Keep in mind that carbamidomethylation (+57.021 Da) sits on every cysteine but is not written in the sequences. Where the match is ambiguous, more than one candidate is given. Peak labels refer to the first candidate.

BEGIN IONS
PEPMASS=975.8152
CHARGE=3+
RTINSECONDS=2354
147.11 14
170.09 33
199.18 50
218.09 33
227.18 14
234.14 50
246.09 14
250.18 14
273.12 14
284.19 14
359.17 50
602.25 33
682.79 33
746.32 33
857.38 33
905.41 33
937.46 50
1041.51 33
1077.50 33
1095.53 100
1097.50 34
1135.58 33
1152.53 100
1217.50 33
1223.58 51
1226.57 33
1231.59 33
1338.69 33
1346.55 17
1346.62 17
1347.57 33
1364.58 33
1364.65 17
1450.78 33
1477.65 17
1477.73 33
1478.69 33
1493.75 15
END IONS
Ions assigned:
a(2) 218.09
y(2) 234.14
b(2) 246.09
internal GGTG 273.12
b(3) 359.17
y(9) 937.46
y(11) 1095.53
y(12) 1152.53
y(13) 1223.58
b(13)-17 1346.55
Candidate sequences:
#1 NMITGTSQADCAILIIAGGTGEFEAGISK	90%
Mods: only the fixed ones
Molecular formula: C124H205N33O44S2
Monoisotopic mass: 2924.4260 Da
Precursor error: -0.7 ppm
Intensity explained: 37%
Bonds covered: 7 of 28

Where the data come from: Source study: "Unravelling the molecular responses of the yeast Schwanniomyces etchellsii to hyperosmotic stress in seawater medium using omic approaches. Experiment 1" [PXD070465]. Conditions of this sample: organism: Schwanniomyces etchellsii; strain: CECT 11406; material: yeast cells. The protease used was trypsin. Run on TripleTOF 6600+.